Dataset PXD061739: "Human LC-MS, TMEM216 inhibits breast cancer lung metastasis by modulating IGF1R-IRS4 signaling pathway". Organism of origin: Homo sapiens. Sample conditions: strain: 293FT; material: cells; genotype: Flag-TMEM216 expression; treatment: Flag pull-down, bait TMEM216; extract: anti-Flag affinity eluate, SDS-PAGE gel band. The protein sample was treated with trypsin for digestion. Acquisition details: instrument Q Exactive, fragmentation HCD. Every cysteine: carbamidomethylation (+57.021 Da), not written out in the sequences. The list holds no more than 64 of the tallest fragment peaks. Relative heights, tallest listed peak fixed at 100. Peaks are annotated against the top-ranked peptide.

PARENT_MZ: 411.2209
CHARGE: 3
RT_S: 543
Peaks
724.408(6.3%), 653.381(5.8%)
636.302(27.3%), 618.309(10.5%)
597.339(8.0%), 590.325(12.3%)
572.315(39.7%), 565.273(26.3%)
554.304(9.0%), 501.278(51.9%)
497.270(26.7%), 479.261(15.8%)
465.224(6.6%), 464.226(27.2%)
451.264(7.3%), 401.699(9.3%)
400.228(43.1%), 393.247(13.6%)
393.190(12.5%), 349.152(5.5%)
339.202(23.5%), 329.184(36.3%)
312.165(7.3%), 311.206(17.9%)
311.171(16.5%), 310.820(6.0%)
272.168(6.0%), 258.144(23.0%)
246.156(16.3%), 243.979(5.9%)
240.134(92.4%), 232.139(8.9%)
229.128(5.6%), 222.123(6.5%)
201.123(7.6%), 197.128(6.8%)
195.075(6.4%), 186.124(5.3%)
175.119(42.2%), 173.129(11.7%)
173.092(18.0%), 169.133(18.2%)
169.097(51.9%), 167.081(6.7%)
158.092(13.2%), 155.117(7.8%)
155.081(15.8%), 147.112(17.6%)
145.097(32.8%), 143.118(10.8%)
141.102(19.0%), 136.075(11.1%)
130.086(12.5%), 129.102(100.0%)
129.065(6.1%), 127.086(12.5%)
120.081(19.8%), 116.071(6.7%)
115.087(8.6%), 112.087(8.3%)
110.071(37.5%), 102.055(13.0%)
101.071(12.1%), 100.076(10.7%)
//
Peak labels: y1 = 175.12, y2 = 246.16, y3 = 393.19, y4 = 464.23, y5 = 565.27, b2 = 258.14, b5 = 497.27, y1-NH3 = 158.09, y2-NH3 = 229.13, y4-CH4SO = 400.23, y5-CH4SO = 501.28, y6-CH4SO = 572.32, b2-H2O = 240.13, b3-H2O²⁺ = 169.10, b5-H2O = 479.26, a1 = 102.06, int PAAV = 339.20, imm. R-NH3 = 112.09
Best candidate: EKPAAVATAM(ox)AR (98%)
Mods: oxidation on M10 | Monoisotopic mass: 1230.6391 Da | Mass error: +1.5 ppm | Intensity explained: 45% | Precursor neutral mass: 1230.641 Da